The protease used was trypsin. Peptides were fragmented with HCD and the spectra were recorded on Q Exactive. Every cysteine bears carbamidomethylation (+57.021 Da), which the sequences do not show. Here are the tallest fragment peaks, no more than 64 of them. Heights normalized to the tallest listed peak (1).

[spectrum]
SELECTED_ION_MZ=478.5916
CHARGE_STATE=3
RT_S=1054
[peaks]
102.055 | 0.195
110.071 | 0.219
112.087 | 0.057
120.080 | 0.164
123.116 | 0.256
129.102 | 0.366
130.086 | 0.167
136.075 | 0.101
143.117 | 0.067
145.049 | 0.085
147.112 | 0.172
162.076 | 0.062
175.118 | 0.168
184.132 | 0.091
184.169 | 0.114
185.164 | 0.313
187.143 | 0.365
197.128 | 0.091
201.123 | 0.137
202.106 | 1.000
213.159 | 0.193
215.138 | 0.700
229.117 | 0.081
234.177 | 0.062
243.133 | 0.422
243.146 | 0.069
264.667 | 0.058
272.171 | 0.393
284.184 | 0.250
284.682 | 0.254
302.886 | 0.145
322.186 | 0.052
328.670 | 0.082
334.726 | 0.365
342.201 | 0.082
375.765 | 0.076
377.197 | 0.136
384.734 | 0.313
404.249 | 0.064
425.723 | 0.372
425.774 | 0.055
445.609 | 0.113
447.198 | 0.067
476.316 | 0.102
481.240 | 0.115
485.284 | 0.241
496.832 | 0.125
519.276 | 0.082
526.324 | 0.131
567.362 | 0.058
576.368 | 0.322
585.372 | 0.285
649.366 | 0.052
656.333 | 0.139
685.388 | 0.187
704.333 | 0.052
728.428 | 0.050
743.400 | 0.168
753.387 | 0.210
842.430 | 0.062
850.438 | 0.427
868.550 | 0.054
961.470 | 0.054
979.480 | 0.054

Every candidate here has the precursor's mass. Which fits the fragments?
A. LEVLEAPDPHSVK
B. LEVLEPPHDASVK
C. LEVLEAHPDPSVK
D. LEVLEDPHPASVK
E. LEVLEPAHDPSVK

The answer is B, LEVLEPPHDASVK. The b and y ions that match come to 6 for A, 12 for B, 6 for C, 7 for D and 8 for E.

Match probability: 0.99
Marked peaks: y1 at 147.112, y4 at 404.249, y5 at 519.276, y6 at 656.333, y6^2+ at 328.670, y7 at 753.387, y7^2+ at 377.197, y8 at 850.438, y8^2+ at 425.723, y9 at 979.480, b2 at 243.133, b3 at 342.201, y1-18 at 129.102, y1-17 at 130.086, y9-18 at 961.470, y9-18^2+ at 481.240, a2 at 215.138, int. PPHD at 447.198, E immonium at 102.055, H immonium at 110.071